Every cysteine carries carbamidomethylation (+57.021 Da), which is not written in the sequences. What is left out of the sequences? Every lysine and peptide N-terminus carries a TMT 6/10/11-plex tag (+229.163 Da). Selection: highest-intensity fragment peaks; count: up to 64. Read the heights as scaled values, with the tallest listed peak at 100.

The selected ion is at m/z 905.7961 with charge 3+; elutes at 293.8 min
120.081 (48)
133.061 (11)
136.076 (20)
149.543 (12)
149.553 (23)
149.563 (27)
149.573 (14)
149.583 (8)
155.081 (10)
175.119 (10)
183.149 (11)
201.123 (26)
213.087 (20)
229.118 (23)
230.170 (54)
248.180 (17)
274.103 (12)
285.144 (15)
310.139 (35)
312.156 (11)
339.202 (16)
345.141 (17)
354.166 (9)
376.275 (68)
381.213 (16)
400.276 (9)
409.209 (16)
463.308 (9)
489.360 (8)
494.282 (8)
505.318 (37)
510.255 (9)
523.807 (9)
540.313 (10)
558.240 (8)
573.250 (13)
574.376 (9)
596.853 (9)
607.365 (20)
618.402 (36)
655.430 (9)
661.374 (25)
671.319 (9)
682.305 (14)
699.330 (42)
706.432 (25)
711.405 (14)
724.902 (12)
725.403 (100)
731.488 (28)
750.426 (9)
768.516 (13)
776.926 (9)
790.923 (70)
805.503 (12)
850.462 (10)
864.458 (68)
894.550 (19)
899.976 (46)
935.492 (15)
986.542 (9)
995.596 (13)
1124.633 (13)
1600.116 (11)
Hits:
1. FSKEEIEQMFAAFPPDVTGN, 99%
PTMs: only the fixed ones
Calculated monoisotopic mass: 2714.3667 Da
Intensity explained: 45%
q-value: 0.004
Observed mass: 2714.366 Da
Fragment matches:
725.403 b8++
790.923 b9++
864.458 b10++
230.170 intact tag
120.081 imm(F)
899.976 b11++
699.330 y7+
310.139 int(PPD)
661.374 b7++
409.209 int(PPDV)
935.492 b12++
682.305 y7-NH3+
274.103 y3-NH3+
312.156 int(PDV)
133.061 y1+
540.313 b5++
596.853 b6++
510.255 int(PPDVT)

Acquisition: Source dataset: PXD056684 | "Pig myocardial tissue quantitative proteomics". The sample was prepared from Sus scrofa domesticus. Sample details: strain: Large White; material: myocardial tissue. The digestion used trypsin. Instrument = Orbitrap Fusion; fragmentation = HCD.